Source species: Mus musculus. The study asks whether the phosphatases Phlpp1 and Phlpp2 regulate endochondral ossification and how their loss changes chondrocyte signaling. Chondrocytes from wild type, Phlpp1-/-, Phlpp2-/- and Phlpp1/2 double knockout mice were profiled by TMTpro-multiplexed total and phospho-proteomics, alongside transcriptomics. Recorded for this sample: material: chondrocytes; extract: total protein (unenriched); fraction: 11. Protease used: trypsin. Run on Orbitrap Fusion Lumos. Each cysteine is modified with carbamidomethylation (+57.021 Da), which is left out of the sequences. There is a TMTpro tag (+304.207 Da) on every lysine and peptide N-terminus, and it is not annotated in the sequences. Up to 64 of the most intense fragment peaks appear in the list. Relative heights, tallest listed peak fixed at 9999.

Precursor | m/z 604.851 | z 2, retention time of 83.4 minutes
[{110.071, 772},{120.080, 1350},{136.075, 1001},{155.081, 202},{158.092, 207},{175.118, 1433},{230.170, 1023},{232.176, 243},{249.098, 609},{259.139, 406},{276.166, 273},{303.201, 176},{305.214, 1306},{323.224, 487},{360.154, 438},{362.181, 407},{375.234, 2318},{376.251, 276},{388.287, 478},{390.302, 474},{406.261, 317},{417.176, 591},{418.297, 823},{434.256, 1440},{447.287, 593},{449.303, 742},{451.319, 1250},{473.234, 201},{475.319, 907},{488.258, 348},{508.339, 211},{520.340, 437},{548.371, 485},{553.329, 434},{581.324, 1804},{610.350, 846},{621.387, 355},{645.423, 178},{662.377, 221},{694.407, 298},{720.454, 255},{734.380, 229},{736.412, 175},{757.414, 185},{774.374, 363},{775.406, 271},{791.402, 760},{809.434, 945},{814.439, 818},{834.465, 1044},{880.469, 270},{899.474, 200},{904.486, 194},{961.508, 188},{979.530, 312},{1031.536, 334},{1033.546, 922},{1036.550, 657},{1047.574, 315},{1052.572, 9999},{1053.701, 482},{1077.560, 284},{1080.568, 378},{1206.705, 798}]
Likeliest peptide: LGPFDVTR
How sure: high, 99%
Modifications: only the fixed ones
Theoretical neutral mass: 1207.6886 Da
Bonds covered: 5 of 7
Source protein: Replication factor C subunit 1 (Rfc1, P35601)
Precursor neutral mass: 1207.687 Da
Ion assignments: 120.08 imm(F) | 158.09 y1-NH3+ | 175.12 y1+ | 259.14 y2-NH3+ | 276.17 y2+ | 305.21 cleaved tag | 360.15 internal-PFD | 375.23 y3+ | 390.30 a1+ | 417.18 internal-GPFD | 418.30 b1+ | 473.23 y4-NH3+ | 475.32 b2+ | 734.38 y6+ | 774.37 y7-NH3+ | 791.40 y7+ | 834.47 b5+